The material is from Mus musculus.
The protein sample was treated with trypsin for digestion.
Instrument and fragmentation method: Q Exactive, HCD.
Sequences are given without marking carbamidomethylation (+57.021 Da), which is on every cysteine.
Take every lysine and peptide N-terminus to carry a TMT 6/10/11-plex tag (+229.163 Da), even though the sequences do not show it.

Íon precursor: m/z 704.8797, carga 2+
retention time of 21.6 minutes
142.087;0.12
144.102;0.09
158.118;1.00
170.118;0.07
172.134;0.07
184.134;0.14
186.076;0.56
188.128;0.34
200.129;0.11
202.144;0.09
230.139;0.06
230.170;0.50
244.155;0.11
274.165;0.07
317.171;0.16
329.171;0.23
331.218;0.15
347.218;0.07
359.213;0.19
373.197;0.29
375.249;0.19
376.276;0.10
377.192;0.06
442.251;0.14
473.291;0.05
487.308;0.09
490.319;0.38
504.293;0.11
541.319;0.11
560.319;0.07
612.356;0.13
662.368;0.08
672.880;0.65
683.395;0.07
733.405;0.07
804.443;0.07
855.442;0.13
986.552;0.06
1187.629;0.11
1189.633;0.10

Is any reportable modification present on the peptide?
Yes; oxidation on M2.

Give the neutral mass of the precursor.
1407.745 Da. Working: subtract the proton mass 1.00728 from the m/z, then multiply by 2.

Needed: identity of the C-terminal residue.
K (lysine).

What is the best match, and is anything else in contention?
EM[Oxidation]VAAGDNK
Estimated probability: 0.99

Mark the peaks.
230.170 -> tag ion | 331.218 -> a(1) | 359.213 -> b(1) | 376.276 -> y(1) | 442.251 -> b(2)-CH4SO | 473.291 -> y(2)-NH3 | 490.319 -> y(2) | 541.319 -> b(3)-CH4SO | 612.356 -> b(4)-CH4SO | 662.368 -> y(4) | 672.880 -> prec-CH4SO++ | 683.395 -> b(5)-CH4SO | 733.405 -> y(5) | 804.443 -> y(6) | 855.442 -> b(7)-CH4SO | 986.552 -> y(8)-CH4SO